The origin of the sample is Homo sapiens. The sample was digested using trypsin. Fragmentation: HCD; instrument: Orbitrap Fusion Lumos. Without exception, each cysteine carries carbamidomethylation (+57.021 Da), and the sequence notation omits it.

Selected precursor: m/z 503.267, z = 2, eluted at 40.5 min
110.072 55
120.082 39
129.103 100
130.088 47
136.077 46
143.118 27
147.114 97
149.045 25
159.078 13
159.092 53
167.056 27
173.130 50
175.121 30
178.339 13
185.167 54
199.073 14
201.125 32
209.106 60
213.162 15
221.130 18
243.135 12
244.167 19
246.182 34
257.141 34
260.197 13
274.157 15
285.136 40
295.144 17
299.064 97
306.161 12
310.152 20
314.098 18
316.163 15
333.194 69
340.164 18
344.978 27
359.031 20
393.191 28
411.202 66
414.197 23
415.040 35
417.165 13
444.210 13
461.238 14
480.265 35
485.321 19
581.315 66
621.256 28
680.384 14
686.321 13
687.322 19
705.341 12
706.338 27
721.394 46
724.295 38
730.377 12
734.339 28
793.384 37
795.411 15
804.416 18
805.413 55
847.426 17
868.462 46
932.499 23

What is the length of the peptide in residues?
8 residues long.

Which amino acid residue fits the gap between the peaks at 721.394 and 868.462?
A difference of 147.068 is observed; it matches phenylalanine (F), residue mass 147.068.

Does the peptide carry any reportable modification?
No, nothing to report.

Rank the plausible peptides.
HFFLQGEK
Estimated confidence: 99%

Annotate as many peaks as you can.
m/z 147.114: y1
m/z 461.238: y4
m/z 721.394: y6
m/z 868.462: y7
m/z 285.136: b2
m/z 730.377: b6
m/z 129.103: y1-H2O
m/z 130.088: y1-NH3
m/z 444.210: y4-NH3
m/z 414.197: b3-H2O
m/z 257.141: a2
m/z 110.072: immonium H
m/z 120.082: immonium F

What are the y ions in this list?
y1, y4, y6 and y7.

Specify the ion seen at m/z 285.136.
Peak m/z 285.136 -> b2: the first 2 residues (HF), charge 1+.

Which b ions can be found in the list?
b2 and b6.